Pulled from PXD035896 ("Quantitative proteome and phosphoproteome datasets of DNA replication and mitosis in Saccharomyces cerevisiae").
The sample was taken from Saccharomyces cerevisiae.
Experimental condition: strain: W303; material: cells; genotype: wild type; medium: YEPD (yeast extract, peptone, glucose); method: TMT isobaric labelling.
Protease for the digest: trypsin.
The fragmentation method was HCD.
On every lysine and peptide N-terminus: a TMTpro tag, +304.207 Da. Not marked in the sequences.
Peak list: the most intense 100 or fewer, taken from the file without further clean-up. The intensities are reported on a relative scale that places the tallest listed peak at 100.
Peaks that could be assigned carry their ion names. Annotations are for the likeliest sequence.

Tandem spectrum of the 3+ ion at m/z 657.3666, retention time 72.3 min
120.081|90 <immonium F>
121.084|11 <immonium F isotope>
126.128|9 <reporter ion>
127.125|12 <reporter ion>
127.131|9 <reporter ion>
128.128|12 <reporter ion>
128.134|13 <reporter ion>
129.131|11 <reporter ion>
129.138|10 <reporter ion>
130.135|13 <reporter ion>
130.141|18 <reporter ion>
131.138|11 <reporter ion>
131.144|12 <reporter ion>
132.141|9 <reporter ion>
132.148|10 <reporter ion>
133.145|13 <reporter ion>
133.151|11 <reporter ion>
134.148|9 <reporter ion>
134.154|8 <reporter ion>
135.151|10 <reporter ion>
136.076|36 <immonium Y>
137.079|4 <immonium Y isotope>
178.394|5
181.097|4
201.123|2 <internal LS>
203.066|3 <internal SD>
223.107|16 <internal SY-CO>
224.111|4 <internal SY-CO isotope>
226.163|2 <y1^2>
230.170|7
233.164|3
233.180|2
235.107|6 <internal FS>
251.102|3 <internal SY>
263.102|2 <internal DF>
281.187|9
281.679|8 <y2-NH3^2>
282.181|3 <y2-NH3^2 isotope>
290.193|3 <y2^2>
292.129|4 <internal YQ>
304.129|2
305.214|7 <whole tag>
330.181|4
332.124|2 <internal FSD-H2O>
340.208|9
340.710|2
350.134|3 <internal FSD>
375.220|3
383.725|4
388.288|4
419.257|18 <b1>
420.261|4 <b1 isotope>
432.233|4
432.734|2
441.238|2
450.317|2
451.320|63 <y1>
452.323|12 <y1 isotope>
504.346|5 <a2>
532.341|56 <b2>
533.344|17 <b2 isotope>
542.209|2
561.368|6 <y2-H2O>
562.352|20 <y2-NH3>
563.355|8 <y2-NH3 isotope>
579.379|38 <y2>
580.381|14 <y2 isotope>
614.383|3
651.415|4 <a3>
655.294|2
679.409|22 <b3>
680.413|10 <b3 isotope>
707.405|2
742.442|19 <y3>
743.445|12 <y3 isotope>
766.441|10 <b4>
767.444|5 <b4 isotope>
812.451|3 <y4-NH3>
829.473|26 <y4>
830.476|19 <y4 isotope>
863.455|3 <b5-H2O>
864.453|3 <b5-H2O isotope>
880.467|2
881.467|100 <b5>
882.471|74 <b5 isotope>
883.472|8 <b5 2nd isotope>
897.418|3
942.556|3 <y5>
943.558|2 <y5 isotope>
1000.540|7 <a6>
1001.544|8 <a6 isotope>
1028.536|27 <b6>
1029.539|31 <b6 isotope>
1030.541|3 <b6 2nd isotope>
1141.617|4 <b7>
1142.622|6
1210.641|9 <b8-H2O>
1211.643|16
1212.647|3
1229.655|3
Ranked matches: {"NLFSDFLSYQK": "high"}
Calculated monoisotopic mass: 1969.0806 Da
Error: -1.3 ppm
Bonds covered: 10 of 10
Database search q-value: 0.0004
Protein: Meiotic sister-chromatid recombination protein 6, mitochondrial (MSC6, Q08818)
Measured neutral mass: 1969.078 Da
Order not fixed by the main ion series: none